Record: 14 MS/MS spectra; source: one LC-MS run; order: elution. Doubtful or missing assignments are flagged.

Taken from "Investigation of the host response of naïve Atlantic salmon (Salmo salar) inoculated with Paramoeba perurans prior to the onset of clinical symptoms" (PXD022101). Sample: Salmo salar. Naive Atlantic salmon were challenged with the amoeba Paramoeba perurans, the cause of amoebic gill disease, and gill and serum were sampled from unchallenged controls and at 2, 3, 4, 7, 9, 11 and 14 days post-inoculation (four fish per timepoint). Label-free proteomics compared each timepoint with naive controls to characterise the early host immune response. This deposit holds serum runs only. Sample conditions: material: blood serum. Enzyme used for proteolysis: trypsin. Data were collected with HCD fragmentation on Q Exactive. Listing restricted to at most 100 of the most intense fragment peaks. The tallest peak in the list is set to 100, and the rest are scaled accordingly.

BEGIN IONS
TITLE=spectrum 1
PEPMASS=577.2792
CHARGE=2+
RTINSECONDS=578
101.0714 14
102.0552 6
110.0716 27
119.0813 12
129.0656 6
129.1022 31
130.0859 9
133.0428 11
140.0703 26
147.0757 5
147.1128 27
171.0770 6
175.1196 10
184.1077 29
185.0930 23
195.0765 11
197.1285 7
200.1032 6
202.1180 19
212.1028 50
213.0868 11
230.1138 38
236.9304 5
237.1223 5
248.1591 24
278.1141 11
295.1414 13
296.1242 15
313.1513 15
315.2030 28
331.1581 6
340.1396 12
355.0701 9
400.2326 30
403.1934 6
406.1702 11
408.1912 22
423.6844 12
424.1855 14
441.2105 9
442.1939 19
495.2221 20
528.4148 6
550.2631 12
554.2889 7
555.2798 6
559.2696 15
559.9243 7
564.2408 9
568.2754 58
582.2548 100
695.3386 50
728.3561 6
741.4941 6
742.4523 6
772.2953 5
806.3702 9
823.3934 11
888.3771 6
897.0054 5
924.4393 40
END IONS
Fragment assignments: y(1) = 147.1128, y(2) = 248.1591, y(3) = 408.1912, y(4) = 495.2221, y(5) = 582.2548, y(6) = 695.3386, y(7) = 823.3934, y(8) = 924.4393, b(2) = 230.1138, b(3) = 331.1581, y(1)-H2O = 129.1022, y(1)-NH3 = 130.0859, y(5)-H2O = 564.2408, y(7)-NH3 = 806.3702, y(7)-H2O^2 = 403.1934, b(2)-H2O = 212.1028, b(2)-NH3 = 213.0868, b(3)-H2O = 313.1513, b(4)-H2O = 441.2105, b(4)-NH3 = 442.1939, b(5)-H2O = 554.2889, b(5)-NH3 = 555.2798, b(7)-H2O = 728.3561, b(8)-H2O = 888.3771, a(1) = 101.0714, a(2) = 202.1180, p-H2O^2 = 568.2754, Imm-C(cam) = 133.0428
Putative peptide: QTTQISSC(+57.02)TK
Certainty: 99%
Mass error: -0.6 ppm
Backbone bonds with an ion: 8 of 9
Taxon: Salmo salar
Termini: one end was not made by the enzyme
Order not shown by the fragments: Q1-T2

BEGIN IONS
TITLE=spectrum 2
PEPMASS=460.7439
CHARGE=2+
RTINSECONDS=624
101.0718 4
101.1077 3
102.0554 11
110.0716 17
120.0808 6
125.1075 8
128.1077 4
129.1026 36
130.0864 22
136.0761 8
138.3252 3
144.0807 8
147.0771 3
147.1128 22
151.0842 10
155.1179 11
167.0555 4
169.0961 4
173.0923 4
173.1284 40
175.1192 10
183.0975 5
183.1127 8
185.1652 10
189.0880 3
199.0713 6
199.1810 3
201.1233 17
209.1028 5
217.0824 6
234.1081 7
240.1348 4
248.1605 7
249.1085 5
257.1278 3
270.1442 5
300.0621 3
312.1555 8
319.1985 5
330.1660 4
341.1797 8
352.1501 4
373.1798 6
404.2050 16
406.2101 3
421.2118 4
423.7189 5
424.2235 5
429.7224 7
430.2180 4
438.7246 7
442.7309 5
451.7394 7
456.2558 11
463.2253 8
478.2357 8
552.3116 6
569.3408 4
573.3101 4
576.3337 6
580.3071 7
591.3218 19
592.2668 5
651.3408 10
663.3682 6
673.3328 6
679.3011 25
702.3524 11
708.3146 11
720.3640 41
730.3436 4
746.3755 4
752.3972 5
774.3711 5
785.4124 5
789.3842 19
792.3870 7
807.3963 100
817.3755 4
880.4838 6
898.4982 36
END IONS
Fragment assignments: y(1) = 147.1128, y(2) = 248.1605, y(3) = 319.1985, y(4) = 456.2558, y(5) = 569.3408, y(6) = 720.3640, y(7) = 807.3963, y(7)^2 = 404.2050, b(2) = 201.1233, b(3) = 352.1501, b(6) = 673.3328, b(7) = 774.3711, y(1)-H2O = 129.1026, y(1)-NH3 = 130.0864, y(5)-NH3 = 552.3116, y(6)-H2O = 702.3524, y(7)-H2O = 789.3842, b(2)-H2O = 183.1127, a(2) = 173.1284, a(7) = 746.3755, p-H2O^2 = 451.7394, internal-AT = 173.0923, internal-HA = 209.1028, Imm-K = 101.1077, Imm-H = 110.0716
Putative peptide: LSELHATK plus a sodium ion in place of a proton (+21.982 Da), site not determined
Certainty: 90%
Taxon: Salmo salar

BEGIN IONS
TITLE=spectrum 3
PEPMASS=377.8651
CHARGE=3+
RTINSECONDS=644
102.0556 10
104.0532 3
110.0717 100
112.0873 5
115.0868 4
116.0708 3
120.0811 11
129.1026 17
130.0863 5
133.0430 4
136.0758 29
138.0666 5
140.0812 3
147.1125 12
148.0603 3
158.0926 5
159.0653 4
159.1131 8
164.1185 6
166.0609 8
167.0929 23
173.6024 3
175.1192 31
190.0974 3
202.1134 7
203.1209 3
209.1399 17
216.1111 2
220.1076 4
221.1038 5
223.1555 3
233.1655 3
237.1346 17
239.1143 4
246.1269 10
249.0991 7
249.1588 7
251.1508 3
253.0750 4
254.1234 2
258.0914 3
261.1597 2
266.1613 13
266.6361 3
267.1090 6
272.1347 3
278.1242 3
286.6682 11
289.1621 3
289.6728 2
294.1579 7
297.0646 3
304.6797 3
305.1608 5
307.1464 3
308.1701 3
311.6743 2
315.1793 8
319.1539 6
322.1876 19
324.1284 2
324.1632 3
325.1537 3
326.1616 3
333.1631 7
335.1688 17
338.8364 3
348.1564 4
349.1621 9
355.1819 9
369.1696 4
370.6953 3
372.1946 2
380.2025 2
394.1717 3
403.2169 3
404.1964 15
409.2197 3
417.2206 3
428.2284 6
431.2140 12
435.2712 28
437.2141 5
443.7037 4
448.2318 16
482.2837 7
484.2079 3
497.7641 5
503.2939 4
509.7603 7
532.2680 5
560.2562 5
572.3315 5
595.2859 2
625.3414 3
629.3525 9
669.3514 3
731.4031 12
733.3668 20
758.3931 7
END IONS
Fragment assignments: y(1) = 175.1192, y(2) = 322.1876, y(3) = 435.2712, y(4) = 572.3315, y(4)^2 = 286.6682, y(6)^2 = 448.2318, y(7)^2 = 497.7641, b(2) = 237.1346, b(3) = 431.2140, b(3)^2 = 216.1111, b(4) = 560.2562, b(5)^2 = 349.1621, y(1)-NH3 = 158.0926, y(2)-NH3 = 305.1608, a(2) = 209.1399, a(3) = 403.2169, Imm-E = 102.0556, Imm-H = 110.0717, Imm-R-NH3 = 112.0873, Imm-F = 120.0811
Putative peptide: HVH(+57.02)EHLFR
Certainty: 70%

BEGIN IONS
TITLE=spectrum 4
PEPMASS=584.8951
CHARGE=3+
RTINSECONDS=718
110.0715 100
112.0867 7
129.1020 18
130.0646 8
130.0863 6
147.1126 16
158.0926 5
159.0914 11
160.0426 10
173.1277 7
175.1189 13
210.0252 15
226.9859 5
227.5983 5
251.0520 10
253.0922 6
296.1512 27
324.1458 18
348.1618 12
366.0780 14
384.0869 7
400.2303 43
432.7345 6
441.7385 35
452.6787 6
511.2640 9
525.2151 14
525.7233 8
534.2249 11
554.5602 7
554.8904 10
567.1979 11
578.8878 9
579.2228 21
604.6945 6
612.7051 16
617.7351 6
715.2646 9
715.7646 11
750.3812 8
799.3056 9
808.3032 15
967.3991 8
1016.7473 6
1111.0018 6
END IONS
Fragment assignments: y(1) = 175.1189, y(4) = 400.2303, y(6)^2 = 348.1618, y(9)^2 = 534.2249, y(12)^2 = 715.2646, y(13)^2 = 808.3032, b(2) = 324.1458, y(1)-NH3 = 158.0926, y(9)-H2O^2 = 525.2151, y(13)-H2O^2 = 799.3056, a(2) = 296.1512, p-H2O^3 = 578.8878, p-NH3^3 = 579.2228, Imm-H = 110.0715, Imm-R-NH3 = 112.0867, Imm-W = 159.0914, y(12)^2 isotope = 715.7646
Putative peptide: HWSC(+57.02)DENEKEPGAR plus a calcium ion in place of two protons (+37.947 Da), site not determined
Certainty: 40%

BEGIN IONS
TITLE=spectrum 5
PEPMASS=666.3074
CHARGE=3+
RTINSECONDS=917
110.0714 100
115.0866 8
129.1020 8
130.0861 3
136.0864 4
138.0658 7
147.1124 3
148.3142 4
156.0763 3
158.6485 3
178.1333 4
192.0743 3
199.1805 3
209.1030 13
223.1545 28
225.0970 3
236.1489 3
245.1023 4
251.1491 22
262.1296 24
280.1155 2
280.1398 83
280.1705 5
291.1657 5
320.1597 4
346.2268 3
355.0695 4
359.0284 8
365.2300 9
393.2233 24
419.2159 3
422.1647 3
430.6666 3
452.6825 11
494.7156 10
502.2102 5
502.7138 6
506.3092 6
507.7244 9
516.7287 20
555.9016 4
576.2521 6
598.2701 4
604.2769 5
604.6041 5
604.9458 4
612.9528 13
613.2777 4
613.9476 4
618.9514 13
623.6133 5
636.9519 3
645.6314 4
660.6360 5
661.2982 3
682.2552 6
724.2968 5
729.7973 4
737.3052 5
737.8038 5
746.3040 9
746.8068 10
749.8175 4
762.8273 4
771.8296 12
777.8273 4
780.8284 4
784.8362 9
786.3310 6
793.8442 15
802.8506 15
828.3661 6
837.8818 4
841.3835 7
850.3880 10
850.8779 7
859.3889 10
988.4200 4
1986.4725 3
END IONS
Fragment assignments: y(1) = 147.1124, y(3) = 291.1657, y(14)^2 = 746.3040, y(15)^2 = 802.8506, y(16)^2 = 859.3889, y(17)^3 = 618.9514, b(3) = 280.1398, b(4) = 393.2233, b(5) = 506.3092, b(10)^2 = 502.2102, y(1)-H2O = 129.1020, y(1)-NH3 = 130.0861, y(14)-H2O^2 = 737.3052, y(15)-H2O^2 = 793.8442, y(16)-H2O^2 = 850.3880, y(16)-NH3^2 = 850.8779, b(3)-H2O = 262.1296, b(14)-H2O^2 = 724.2968, a(2) = 115.0866, a(4) = 365.2300, p-NH3^3 = 660.6360, internal-AH = 209.1030, internal-HL-CO = 223.1545, internal-HS = 225.0970, internal-HL = 251.1491, Imm-H = 110.0714, b(10)^2 isotope = 502.7138, y(14)-H2O^2 isotope = 737.8038, y(14)^2 isotope = 746.8068
Putative peptide: AAHLLGGETDHSHTLQSGK + a calcium ion in place of two protons (+37.947 Da) (site open)
Certainty: 40%

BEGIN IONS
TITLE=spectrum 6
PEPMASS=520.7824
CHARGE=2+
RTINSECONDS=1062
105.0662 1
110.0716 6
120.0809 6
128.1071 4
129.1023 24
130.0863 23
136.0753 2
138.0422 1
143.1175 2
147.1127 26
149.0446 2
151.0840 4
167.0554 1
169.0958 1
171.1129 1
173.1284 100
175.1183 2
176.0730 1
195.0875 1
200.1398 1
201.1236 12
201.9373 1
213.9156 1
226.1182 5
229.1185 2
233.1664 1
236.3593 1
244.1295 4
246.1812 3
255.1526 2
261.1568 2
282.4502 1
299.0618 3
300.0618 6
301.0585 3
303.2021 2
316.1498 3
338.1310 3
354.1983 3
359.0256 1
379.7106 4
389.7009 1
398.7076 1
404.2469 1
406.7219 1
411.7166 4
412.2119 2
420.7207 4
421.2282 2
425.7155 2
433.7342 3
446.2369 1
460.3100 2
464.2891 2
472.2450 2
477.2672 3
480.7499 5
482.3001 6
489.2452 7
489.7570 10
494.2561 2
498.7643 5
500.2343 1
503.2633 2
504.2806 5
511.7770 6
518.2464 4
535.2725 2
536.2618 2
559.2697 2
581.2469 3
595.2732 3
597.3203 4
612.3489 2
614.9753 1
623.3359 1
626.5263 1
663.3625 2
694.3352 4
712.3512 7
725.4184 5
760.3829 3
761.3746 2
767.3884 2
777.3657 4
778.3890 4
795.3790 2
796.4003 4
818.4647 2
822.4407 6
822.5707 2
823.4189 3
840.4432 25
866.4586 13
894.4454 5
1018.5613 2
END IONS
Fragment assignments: y(1) = 147.1127, y(2) = 246.1812, y(4) = 460.3100, y(5) = 597.3203, y(6) = 725.4184, y(7) = 840.4432, y(7)^2 = 420.7207, y(8)^2 = 477.2672, b(2) = 201.1236, b(3) = 316.1498, b(5) = 581.2469, b(6) = 694.3352, b(7) = 795.3790, b(8) = 894.4454, y(1)-H2O = 129.1023, y(1)-NH3 = 130.0863, y(7)-H2O = 822.4407, y(7)-NH3 = 823.4189, y(7)-H2O^2 = 411.7166, y(7)-NH3^2 = 412.2119, b(7)-H2O = 777.3657, a(2) = 173.1284, a(7) = 767.3884, a(8) = 866.4586, p-H2O^2 = 511.7770, internal-ID = 229.1185, internal-DK = 244.1295
Putative peptide: SIDKDLTVK with a sodium ion in place of a proton (+21.982 Da) (unlocalised)
Certainty: 90%

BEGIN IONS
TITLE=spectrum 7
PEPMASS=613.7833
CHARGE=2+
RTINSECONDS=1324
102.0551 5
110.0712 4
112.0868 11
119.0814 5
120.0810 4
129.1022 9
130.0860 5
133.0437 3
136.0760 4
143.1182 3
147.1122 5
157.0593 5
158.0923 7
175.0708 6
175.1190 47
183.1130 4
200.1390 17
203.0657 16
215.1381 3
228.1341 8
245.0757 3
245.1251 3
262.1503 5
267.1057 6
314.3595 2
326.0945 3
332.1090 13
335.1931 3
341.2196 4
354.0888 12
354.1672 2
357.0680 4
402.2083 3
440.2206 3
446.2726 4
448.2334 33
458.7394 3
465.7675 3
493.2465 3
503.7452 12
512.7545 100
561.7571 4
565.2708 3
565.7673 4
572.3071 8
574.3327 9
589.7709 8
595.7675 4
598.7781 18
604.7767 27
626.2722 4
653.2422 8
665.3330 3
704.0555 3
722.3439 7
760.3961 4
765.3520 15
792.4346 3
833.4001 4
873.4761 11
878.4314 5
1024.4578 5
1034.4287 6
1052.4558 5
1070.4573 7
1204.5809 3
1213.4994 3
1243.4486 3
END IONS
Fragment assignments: y(1) = 175.1190, y(2) = 262.1503, y(4) = 446.2726, y(5) = 574.3327, y(7) = 760.3961, y(8) = 873.4761, y(9)^2 = 512.7545, b(2) = 203.0657, b(3) = 354.0888, b(6) = 653.2422, b(10) = 1052.4558, y(1)-NH3 = 158.0923, y(2)-NH3 = 245.1251, y(9)-H2O^2 = 503.7452, y(10)-NH3^2 = 561.7571, b(10)-H2O = 1034.4287, a(2) = 175.0708, a(3) = 326.0945, a(10) = 1024.4578, p-H2O^2 = 604.7767, Imm-E = 102.0551, Imm-R-NH3 = 112.0868
Putative peptide: SDEIGEQALSR with a sodium ion in place of a proton (+21.982 Da); the site is not settled
Certainty: 90%

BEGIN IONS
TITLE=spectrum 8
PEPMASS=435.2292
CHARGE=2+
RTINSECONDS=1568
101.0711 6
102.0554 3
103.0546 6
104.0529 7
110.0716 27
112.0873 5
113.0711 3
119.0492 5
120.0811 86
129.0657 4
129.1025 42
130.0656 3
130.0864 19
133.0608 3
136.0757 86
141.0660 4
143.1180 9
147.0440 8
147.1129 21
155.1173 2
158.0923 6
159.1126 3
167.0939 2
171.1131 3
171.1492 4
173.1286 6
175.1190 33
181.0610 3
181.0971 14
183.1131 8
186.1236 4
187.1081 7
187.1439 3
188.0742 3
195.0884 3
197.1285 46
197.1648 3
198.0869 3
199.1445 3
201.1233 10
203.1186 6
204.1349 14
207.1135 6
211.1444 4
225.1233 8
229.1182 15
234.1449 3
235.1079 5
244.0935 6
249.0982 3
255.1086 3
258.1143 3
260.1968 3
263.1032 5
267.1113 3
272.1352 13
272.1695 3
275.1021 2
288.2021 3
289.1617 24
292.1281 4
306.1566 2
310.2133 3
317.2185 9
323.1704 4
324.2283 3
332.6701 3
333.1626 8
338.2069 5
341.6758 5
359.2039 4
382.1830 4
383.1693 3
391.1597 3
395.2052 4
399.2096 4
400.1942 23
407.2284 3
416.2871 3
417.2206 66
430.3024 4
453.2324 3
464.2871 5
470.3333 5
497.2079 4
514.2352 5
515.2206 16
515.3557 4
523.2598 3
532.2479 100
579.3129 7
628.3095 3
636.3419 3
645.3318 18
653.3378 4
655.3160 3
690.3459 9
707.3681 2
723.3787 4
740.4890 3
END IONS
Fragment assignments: y(1) = 175.1190, y(2) = 289.1617, y(3) = 417.2206, y(4) = 532.2479, y(5) = 645.3318, y(5)^2 = 323.1704, b(2) = 225.1233, b(3) = 338.2069, b(4) = 453.2324, y(1)-NH3 = 158.0923, y(2)-NH3 = 272.1352, y(3)-H2O = 399.2096, y(3)-NH3 = 400.1942, y(4)-H2O = 514.2352, y(4)-NH3 = 515.2206, y(4)-NH3^2 = 258.1143, y(5)-NH3 = 628.3095, b(2)-H2O = 207.1135, a(2) = 197.1285, a(3) = 310.2133, Imm-Q = 101.0711, Imm-R-NH3 = 112.0873
Putative peptide: Q(-17.03)LLDQNR
Certainty: 65%

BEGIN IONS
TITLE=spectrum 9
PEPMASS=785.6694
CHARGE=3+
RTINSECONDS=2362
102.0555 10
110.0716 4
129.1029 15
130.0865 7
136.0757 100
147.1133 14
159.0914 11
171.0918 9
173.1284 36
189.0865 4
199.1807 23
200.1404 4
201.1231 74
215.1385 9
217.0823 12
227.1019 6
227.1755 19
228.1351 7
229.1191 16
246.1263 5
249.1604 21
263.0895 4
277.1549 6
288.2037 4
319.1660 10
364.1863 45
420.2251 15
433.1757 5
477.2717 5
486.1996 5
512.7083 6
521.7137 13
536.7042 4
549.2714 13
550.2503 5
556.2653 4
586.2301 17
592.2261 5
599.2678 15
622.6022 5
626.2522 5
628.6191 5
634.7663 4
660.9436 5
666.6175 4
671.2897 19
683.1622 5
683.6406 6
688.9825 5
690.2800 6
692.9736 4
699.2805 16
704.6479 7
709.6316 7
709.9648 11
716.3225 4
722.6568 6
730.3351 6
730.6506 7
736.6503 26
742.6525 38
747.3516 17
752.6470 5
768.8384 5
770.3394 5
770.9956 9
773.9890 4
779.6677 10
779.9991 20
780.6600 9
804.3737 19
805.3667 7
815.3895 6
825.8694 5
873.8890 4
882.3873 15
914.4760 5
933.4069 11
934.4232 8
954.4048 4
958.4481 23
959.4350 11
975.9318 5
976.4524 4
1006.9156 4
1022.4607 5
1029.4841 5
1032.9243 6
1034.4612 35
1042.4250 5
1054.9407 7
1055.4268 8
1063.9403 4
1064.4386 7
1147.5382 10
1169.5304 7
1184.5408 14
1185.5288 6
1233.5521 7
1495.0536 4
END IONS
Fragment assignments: y(2) = 263.0895, y(5) = 592.2261, y(9) = 1034.4612, y(17)^3 = 671.2897, y(18)^2 = 1063.9403, y(18)^3 = 709.6316, y(19)^3 = 752.6470, b(2) = 229.1191, b(6) = 716.3225, b(8) = 958.4481, b(13)^2 = 768.8384, b(15)^2 = 882.3873, y(18)-H2O^2 = 1054.9407, y(18)-NH3^2 = 1055.4268, b(6)-NH3 = 699.2805, b(15)-NH3^2 = 873.8890, a(2) = 201.1231, p-H2O^3 = 779.6677, p-NH3^3 = 779.9991, Imm-E = 102.0555, y(18)^3 isotope = 709.9648, y(18)^2 isotope = 1064.4386
Putative peptide: VEDTDRLEPEVSQLNPMTDE and a calcium ion in place of two protons (+37.947 Da), position not fixed by the fragments
Certainty: 40%

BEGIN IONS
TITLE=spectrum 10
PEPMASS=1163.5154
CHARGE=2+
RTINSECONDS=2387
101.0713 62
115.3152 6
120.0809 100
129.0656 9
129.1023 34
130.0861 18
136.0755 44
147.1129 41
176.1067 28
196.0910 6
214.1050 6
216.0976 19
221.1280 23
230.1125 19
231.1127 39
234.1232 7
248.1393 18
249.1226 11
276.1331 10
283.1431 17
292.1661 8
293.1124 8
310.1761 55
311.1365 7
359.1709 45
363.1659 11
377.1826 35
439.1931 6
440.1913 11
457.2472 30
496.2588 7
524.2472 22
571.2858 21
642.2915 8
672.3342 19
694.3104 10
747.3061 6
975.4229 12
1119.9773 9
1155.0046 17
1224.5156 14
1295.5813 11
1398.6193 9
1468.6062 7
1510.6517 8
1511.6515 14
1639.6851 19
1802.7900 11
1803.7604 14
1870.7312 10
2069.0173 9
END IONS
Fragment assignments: y(1) = 147.1129, y(2) = 310.1761, y(3) = 457.2472, y(4) = 571.2858, y(5) = 672.3342, y(11) = 1295.5813, y(13) = 1510.6517, y(15) = 1802.7900, y(16)^2 = 975.4229, b(2) = 249.1226, b(3) = 377.1826, b(4) = 524.2472, b(12) = 1468.6062, y(1)-H2O = 129.1023, y(1)-NH3 = 130.0861, y(2)-H2O = 292.1661, b(2)-H2O = 231.1127, b(3)-H2O = 359.1709, a(2) = 221.1280, p-NH3^2 = 1155.0046, internal-NT = 216.0976, internal-TQ = 230.1125, internal-QF-CO = 248.1393, internal-QF = 276.1331, internal-FY-CO = 283.1431, internal-YE = 293.1124, internal-FY = 311.1365, internal-TNF = 363.1659, Imm-Q = 101.0713, Imm-F = 120.0809, Imm-Y = 136.0755, y(13) isotope = 1511.6515
Putative peptide: FTQFYENTATENSVTNFYK with a sodium ion in place of a proton (+21.982 Da); the site is not settled
Certainty: 90%
Taxon: Salmo salar

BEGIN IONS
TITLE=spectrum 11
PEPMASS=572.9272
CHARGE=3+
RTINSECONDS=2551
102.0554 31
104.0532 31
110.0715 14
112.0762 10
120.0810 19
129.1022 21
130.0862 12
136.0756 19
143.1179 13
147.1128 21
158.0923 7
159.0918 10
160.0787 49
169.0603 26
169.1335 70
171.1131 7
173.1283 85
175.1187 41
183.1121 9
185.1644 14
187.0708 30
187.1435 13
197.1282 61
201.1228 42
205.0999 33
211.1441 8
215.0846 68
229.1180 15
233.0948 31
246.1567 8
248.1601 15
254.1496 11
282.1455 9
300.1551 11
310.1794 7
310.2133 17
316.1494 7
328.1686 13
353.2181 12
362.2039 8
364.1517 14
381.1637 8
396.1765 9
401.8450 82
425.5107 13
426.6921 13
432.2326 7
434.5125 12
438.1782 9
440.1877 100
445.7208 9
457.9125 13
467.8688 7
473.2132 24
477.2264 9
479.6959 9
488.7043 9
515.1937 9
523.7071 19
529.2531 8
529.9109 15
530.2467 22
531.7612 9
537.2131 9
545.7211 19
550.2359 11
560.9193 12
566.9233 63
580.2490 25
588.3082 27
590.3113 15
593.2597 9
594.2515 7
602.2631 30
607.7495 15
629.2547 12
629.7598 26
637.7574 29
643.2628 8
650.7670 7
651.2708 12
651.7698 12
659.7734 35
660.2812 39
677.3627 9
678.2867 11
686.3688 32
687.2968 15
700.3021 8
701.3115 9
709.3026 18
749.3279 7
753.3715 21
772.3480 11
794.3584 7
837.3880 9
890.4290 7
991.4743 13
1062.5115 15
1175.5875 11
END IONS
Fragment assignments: nothing assigned
Putative peptide: no peptide assigned

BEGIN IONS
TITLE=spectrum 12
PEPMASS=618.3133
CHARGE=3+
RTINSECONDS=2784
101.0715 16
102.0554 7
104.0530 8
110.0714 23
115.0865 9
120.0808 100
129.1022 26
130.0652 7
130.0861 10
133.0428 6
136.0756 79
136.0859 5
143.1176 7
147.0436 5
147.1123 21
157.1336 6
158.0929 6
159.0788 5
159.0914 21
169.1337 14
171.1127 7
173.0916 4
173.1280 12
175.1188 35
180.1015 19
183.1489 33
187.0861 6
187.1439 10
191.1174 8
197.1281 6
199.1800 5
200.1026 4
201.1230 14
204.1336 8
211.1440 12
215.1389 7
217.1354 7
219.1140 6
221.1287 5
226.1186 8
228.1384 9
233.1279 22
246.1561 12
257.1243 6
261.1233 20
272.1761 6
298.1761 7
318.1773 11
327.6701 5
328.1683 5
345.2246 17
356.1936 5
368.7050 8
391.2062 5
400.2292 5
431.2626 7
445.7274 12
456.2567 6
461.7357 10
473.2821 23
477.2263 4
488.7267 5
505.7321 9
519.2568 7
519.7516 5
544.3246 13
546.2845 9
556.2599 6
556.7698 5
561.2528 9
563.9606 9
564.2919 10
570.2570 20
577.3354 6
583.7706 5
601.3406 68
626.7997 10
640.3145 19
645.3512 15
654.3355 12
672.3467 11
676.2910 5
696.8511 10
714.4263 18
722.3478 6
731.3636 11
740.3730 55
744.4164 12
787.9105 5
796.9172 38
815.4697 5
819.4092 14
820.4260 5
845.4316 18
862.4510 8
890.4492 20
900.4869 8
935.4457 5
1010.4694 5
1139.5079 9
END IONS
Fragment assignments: y(1) = 175.1188, y(2) = 246.1561, y(3) = 345.2246, y(4) = 473.2821, y(5) = 544.3246, y(6) = 601.3406, y(7) = 714.4263, y(9) = 900.4869, y(10)^2 = 519.2568, y(11)^2 = 583.7706, y(12)^2 = 640.3145, y(13)^2 = 696.8511, y(14)^2 = 740.3730, y(15)^2 = 796.9172, y(16)^2 = 845.4316, y(16)^3 = 563.9606, b(2) = 261.1233, b(9) = 1010.4694, b(10) = 1139.5079, y(1)-NH3 = 158.0929, y(4)-NH3 = 456.2567, y(14)-H2O^2 = 731.3636, y(15)-H2O^2 = 787.9105, b(3)-H2O = 356.1936, b(8)-H2O = 935.4457, a(2) = 233.1279, internal-GAQ = 257.1243, internal-PLS = 298.1761, Imm-Q = 101.0715, Imm-E = 102.0554, Imm-Y = 136.0756, y(16)^3 isotope = 564.2919
Putative peptide: YPLSLLEDGELGAQVAR, carrying a sodium ion in place of a proton (+21.982 Da) at an undetermined site
Certainty: 90%

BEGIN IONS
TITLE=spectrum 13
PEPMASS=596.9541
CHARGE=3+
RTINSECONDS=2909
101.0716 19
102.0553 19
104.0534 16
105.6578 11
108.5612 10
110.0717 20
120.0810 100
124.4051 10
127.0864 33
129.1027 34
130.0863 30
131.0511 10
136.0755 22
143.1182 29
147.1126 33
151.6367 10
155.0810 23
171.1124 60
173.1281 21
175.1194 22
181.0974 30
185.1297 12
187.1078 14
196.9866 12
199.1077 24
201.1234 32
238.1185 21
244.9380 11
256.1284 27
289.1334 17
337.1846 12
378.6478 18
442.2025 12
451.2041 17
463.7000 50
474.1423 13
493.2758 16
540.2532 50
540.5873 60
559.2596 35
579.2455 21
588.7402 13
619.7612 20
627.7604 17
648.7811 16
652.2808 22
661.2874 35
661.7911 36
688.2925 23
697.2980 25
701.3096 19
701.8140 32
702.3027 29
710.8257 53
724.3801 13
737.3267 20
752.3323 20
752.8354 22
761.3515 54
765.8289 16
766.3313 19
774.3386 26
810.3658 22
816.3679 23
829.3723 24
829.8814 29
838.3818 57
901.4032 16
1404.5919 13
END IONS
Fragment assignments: y(1) = 147.1126, y(4) = 493.2758, y(7) = 901.4032, y(7)^2 = 451.2041, y(11)^2 = 661.2874, y(12)^2 = 710.8257, y(13)^2 = 761.3515, y(14)^3 = 540.2532, y(15)^2 = 838.3818, y(15)^3 = 559.2596, b(2) = 171.1124, y(1)-H2O = 129.1027, y(1)-NH3 = 130.0863, y(7)-H2O^2 = 442.2025, y(10)-NH3^2 = 579.2455, y(11)-H2O^2 = 652.2808, y(12)-H2O^2 = 701.8140, y(12)-NH3^2 = 702.3027, y(13)-H2O^2 = 752.3323, y(13)-NH3^2 = 752.8354, y(15)-H2O^2 = 829.3723, y(15)-NH3^2 = 829.8814, a(2) = 143.1182, internal-GP-CO = 127.0864, internal-GP = 155.0810, internal-TV-CO = 173.1281, internal-PT-H2O = 181.0974, internal-PT = 199.1077, internal-TV = 201.1234, internal-GPT-H2O = 238.1185, internal-GPT = 256.1284, Imm-Q = 101.0716, Imm-F = 120.0810, y(14)^3 isotope = 540.5873, y(11)^2 isotope = 661.7911
Putative peptide: LGPTVFSADIQEAFQK and a calcium ion in place of two protons (+37.947 Da), position not fixed by the fragments
Certainty: 90%
Taxon: Salmo salar

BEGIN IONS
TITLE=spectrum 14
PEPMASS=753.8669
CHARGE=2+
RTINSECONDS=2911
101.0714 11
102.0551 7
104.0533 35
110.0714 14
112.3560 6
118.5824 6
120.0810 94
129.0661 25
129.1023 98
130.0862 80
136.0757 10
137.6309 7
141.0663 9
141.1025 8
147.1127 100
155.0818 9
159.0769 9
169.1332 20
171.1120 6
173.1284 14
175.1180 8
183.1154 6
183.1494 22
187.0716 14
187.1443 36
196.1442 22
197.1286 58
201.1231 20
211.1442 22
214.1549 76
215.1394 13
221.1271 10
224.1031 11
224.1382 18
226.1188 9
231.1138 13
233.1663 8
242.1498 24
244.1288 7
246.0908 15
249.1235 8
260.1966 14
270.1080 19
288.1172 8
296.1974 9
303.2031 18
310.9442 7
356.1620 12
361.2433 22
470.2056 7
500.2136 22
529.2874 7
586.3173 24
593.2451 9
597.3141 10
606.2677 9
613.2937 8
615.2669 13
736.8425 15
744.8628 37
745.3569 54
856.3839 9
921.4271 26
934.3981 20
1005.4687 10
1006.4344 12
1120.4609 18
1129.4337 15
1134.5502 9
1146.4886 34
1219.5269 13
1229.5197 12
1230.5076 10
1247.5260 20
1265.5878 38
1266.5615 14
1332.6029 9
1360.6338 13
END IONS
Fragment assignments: y(1) = 147.1127, y(2) = 260.1966, y(3) = 361.2433, y(7) = 921.4271, y(9) = 1134.5502, y(10) = 1265.5878, b(2) = 242.1498, b(9) = 1146.4886, b(10) = 1247.5260, b(11) = 1360.6338, y(1)-H2O = 129.1023, y(1)-NH3 = 130.0862, b(2)-H2O = 224.1382, b(3)-NH3 = 356.1620, b(4)-NH3 = 470.2056, b(10)-H2O = 1229.5197, b(10)-NH3 = 1230.5076, a(1) = 101.0714, a(2) = 214.1549, p-H2O^2 = 744.8628, p-NH3^2 = 745.3569, internal-TI-CO = 187.1443, internal-TI-H2O = 197.1286, internal-TI = 215.1394, internal-MN = 246.0908, Imm-M = 104.0533, Imm-F = 120.0810
Putative peptide: QIMNVFEFDTIK with a sodium ion in place of a proton (+21.982 Da); the site is not settled
Certainty: 90%